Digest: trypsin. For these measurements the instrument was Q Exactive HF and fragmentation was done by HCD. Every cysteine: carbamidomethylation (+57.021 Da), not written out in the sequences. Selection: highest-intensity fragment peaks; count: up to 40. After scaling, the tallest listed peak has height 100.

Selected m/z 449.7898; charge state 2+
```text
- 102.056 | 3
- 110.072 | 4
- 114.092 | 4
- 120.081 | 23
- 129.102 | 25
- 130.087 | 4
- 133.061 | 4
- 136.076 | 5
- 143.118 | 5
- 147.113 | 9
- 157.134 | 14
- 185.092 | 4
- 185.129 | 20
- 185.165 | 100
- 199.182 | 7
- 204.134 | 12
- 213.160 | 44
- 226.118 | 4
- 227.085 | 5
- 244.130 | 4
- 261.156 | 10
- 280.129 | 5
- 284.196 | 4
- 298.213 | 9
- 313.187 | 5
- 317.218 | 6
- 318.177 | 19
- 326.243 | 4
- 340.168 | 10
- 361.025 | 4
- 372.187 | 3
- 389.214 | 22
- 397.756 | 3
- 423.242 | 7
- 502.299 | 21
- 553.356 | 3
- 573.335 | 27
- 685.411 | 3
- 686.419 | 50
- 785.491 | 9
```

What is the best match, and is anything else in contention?
IVIAQINK
Confidence: 0.85
Close rivals: IVIAIQNK (0.15)

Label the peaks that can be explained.
y_1 147.113
y_2 261.156
y_4 502.299
y_5 573.335
y_6 686.419
y_7 785.491
b_2 213.160
b_3 326.243
y_1-H2O 129.102
y_1-NH3 130.087
y_2-NH3 244.130
a_2 185.165
internal-IA-CO 157.134
internal-IA 185.129
internal-VIA 284.196
internal-IAQ 313.187

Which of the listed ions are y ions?
y1, y2, y4, y5, y6 and y7.